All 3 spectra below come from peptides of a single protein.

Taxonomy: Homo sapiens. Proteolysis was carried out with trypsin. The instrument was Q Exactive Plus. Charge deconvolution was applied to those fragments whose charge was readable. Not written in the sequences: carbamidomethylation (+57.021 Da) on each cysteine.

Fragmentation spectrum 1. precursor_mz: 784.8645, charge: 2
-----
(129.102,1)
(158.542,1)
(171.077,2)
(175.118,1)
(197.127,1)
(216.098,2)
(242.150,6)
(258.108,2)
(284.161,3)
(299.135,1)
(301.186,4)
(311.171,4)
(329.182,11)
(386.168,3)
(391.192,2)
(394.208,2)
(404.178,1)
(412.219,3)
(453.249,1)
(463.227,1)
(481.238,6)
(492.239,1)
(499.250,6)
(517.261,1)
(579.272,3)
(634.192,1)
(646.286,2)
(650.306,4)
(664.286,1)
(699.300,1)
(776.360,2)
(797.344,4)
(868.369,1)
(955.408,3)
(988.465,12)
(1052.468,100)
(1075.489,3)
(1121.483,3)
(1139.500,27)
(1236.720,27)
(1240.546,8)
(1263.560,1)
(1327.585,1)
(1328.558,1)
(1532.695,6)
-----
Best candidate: AGLSTSPSAM[Oxidation]ASTSER
Chance of being right: 99%
Fragment matches: 175.118 [y1], 391.192 [y3], 492.239 [y4], 579.272 [y5], 650.306 [y6], 797.344 [y7], 868.369 [y8], 955.408 [y9], 1052.468 [y10], 1139.500 [y11], 1240.546 [y12], 1327.585 [y13], 664.286 [y13^2], 242.150 [b3], 329.182 [b4], 517.261 [b6], 988.465 [y10-CH4SO], 1121.483 [y11-H2O], 311.171 [b4-H2O], 412.219 [b5-H2O], 499.250 [b6-H2O], 301.186 [a4], 776.360 [prec-NH3^2]

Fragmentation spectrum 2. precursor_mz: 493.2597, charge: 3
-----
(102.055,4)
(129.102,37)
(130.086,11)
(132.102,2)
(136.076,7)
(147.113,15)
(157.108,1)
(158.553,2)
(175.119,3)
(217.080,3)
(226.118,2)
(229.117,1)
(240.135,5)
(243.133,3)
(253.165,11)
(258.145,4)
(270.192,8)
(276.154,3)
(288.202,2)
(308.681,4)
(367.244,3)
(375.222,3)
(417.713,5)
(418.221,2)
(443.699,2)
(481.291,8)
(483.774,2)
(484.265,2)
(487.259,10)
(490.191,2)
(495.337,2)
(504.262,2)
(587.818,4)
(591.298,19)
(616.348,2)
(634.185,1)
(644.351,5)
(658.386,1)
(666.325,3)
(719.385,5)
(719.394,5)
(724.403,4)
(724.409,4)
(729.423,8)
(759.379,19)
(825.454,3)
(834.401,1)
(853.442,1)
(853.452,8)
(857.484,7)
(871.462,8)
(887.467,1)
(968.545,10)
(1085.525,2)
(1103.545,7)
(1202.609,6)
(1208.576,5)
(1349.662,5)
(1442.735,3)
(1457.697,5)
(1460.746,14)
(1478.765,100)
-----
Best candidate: LRPNYDKSEVEK
Chance of being right: 99%
Fragment matches: 147.113 [y1], 276.154 [y2], 375.222 [y3], 504.262 [y4], 591.298 [y5], 719.394 [y6], 417.713 [y7^2], 1208.576 [y10], 270.192 [b2], 367.244 [b3], 481.291 [b4], 644.351 [b5], 759.379 [b6], 887.467 [b7], 1103.545 [b9], 1202.609 [b10], 666.325 [b11^2], 129.102 [y1-H2O], 130.086 [y1-NH3], 258.145 [y2-H2O], 253.165 [b2-NH3], 175.119 [b3-H2O^2], 1085.525 [b9-H2O], 487.259 [prec-H2O^3], 490.191 [int. PNYD], 102.055 [E immonium], 136.076 [Y immonium]

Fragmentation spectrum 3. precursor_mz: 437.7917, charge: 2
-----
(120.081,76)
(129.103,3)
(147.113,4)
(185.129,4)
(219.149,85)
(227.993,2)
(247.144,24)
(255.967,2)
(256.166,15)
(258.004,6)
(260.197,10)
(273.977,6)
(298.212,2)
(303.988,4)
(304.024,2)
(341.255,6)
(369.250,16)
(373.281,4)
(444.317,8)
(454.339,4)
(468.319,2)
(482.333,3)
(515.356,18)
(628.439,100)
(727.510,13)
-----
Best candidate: FVLAALLK
Chance of being right: 99%
Fragment matches: 147.113 [y1], 260.197 [y2], 373.281 [y3], 444.317 [y4], 515.356 [y5], 628.439 [y6], 727.510 [y7], 247.144 [b2], 129.103 [y1-H2O], 219.149 [a2], 185.129 [int. LA], 256.166 [int. LAA], 298.212 [int. ALL], 369.250 [int. LAAL], 120.081 [F immonium]

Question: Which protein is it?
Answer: Probable E3 ubiquitin-protein ligase HERC1 (HERC1, Q15751).